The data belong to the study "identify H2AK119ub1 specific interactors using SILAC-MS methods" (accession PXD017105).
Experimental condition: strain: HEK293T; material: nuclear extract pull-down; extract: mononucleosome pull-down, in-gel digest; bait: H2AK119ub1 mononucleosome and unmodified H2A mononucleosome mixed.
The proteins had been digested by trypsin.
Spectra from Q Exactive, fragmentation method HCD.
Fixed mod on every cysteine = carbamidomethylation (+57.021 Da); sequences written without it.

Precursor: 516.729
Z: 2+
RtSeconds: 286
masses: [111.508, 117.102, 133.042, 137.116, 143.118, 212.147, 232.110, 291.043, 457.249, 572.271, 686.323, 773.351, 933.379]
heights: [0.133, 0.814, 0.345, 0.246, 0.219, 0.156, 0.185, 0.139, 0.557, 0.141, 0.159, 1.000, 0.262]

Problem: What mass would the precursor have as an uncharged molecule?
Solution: With 1.00728 as the proton mass, (m/z − 1.00728) × 2 = 1031.443 Da.

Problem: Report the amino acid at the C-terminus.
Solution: Lysine, i.e. K.

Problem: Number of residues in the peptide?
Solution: 10 amino acid residues.

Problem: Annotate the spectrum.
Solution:
- 212.147: y2 +GK[Label:13C(6)15N(2)]
- 457.249: y5 +TGS
- 572.271: y6 +D
- 686.323: y7 +N
- 773.351: y8 +S
- 933.379: y9 +C
- 137.116: y1-H2O
- 232.110: a2
- 133.042: imm C(cam)

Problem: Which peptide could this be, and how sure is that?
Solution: VCSNDTGSGK[Label:13C(6)15N(2)] (confidence 99%)

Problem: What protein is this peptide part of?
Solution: DNA-directed RNA polymerase I subunit RPA2 (POLR1B, Q9H9Y6), residues 854 to 863.